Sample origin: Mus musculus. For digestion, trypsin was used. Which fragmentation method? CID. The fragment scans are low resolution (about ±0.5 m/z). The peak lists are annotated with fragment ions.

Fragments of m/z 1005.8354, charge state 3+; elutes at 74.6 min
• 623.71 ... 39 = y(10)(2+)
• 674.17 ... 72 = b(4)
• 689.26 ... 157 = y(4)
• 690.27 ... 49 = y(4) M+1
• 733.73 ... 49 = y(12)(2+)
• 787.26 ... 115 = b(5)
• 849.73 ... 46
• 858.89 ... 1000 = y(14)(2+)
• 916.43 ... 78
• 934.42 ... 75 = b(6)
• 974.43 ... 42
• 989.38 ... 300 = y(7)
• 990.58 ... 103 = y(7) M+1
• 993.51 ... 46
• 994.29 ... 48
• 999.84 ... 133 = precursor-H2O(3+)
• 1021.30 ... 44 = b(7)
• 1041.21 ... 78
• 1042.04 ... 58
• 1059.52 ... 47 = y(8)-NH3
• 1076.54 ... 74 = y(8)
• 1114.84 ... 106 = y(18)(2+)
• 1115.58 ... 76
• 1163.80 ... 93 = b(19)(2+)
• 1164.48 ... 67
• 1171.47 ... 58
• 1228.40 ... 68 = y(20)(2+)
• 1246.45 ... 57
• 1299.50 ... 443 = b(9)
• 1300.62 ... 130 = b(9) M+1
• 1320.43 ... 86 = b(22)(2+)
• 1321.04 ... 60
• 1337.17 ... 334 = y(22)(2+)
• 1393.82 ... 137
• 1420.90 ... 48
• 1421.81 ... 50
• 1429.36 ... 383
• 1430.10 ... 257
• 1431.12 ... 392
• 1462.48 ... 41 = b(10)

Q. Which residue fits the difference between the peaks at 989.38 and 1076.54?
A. The two peaks differ by 87.16; this matches serine (S), residue mass 87.03.

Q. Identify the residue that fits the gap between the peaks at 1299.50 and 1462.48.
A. Delta = 162.98; match: tyrosine (Y) (residue mass 163.06).

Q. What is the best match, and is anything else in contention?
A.
1. (tmt)-IGC(cam)NIFSYDYSGYGISSGRPSEK(tmt) (99%)

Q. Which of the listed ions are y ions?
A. y4, y7, y8, y10, y12, y14, y18, y20 and y22.

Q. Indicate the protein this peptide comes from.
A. Alpha/beta hydrolase domain-containing protein 17A (Abhd17a, Q99JW1), residues 138 to 160.

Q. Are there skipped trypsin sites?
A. Zero missed sites.